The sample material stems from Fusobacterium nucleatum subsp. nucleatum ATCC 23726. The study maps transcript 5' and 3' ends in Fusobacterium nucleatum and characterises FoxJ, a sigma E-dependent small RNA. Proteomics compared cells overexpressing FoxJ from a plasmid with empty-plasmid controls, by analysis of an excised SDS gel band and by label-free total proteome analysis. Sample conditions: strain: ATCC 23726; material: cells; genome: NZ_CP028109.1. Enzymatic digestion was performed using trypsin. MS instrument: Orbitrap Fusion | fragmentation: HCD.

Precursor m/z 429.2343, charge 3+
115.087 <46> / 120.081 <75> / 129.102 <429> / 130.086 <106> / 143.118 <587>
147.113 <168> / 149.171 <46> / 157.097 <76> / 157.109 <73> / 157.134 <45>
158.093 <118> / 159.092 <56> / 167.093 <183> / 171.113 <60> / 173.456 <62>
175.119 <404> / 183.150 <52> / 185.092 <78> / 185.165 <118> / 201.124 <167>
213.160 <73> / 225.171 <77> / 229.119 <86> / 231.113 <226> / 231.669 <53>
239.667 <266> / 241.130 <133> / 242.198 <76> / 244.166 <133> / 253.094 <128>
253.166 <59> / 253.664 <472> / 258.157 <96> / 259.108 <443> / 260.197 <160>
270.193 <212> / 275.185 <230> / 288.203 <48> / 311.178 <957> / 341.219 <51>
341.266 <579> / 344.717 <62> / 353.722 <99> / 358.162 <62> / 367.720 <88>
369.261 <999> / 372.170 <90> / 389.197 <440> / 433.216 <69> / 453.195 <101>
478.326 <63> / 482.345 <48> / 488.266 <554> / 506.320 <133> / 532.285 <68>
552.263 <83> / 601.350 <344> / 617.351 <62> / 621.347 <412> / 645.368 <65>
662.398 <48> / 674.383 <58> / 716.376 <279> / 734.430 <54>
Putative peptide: RLVHDLVM(+15.99)MR [uncertain, 55%]; else RLVHDLVMM(+15.99)R [uncertain, 45%]
Same sequence; the site is what is uncertain.
Protein: L-lysine 2,3-aminomutase (kamA, Q8RHX4)
Organism: Fusobacterium nucleatum
Interpreted peaks under the best match:
115.087 <46> [none] / 120.081 <75> [none] / 129.102 <429> [none] / 130.086 <106> [none] / 143.118 <587> [none]
147.113 <168> [none] / 149.171 <46> [none] / 157.097 <76> [none] / 157.109 <73> [y1-H2O] / 157.134 <45> [none]
158.093 <118> [y1-NH3] / 159.092 <56> [none] / 167.093 <183> [none] / 171.113 <60> [none] / 173.456 <62> [none]
175.119 <404> [y1] / 183.150 <52> [none] / 185.092 <78> [none] / 185.165 <118> [internal-LV-CO] / 201.124 <167> [internal-DL-CO]
213.160 <73> [internal-LV] / 225.171 <77> [none] / 229.119 <86> [internal-DL] / 231.113 <226> [none] / 231.669 <53> [none]
239.667 <266> [none] / 241.130 <133> [none] / 242.198 <76> [a2] / 244.166 <133> [none] / 253.094 <128> [internal-HD]
253.166 <59> [b2-NH3] / 253.664 <472> [b4(2+)] / 258.157 <96> [none] / 259.108 <443> [none] / 260.197 <160> [none]
270.193 <212> [b2] / 275.185 <230> [none] / 288.203 <48> [none] / 311.178 <957> [b5(2+)] / 341.219 <51> [none]
341.266 <579> [a3] / 344.717 <62> [none] / 353.722 <99> [none] / 358.162 <62> [none] / 367.720 <88> [b6(2+)]
369.261 <999> [b3] / 372.170 <90> [none] / 389.197 <440> [y3-CH4SO] / 433.216 <69> [none] / 453.195 <101> [y3]
478.326 <63> [a4] / 482.345 <48> [none] / 488.266 <554> [y4-CH4SO] / 506.320 <133> [b4] / 532.285 <68> [none]
552.263 <83> [y4] / 601.350 <344> [y5-CH4SO] / 617.351 <62> [none] / 621.347 <412> [b5] / 645.368 <65> [none]
662.398 <48> [none] / 674.383 <58> [none] / 716.376 <279> [y6-CH4SO] / 734.430 <54> [b6]